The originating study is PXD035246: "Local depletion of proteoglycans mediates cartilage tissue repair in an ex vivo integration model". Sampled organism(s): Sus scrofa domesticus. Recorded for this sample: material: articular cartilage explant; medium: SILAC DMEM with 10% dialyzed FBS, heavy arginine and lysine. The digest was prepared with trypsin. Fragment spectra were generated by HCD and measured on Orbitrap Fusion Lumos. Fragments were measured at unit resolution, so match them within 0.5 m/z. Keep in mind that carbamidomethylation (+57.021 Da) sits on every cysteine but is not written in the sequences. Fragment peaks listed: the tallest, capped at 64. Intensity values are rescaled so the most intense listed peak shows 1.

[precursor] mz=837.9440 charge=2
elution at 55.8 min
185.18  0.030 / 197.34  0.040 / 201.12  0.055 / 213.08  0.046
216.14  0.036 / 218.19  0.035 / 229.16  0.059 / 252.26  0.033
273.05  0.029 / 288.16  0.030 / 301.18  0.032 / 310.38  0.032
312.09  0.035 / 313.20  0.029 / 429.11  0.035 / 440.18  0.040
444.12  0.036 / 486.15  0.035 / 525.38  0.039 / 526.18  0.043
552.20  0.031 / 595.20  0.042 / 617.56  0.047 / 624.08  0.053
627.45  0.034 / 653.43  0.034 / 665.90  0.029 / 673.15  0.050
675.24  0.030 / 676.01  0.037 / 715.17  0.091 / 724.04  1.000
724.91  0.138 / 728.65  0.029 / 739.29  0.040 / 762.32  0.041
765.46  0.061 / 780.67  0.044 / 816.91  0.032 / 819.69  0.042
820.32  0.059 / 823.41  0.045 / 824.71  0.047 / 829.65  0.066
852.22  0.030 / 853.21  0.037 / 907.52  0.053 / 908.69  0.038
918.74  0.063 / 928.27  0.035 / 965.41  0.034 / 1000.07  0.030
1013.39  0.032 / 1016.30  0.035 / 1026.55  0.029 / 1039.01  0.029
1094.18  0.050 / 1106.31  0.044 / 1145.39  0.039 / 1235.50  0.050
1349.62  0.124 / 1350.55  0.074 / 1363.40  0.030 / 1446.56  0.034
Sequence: DLPPDTALLDLQNNK[Label:13C(6)15N(2)]
Est. probability: 0.99
Molecular formula: C66[13C]6H119N17[15N]2O26 | Calculated monoisotopic mass: 1673.8716 Da | Cleavages seen: 5 of 14 | Precursor neutral mass: 1673.873 Da | Residues the ladder does not order: D1-L2, P4-A7, D10-K15
Peak annotations:
y6+	739.29
y8+ +LL	965.41
y12+	1349.62
y13++ +P	724.04
b2+ +DL	229.16
b8+	823.41
y11-NH3+	1235.50
y13-H2O++	715.17
a2+	201.12
y12+ 13C	1350.55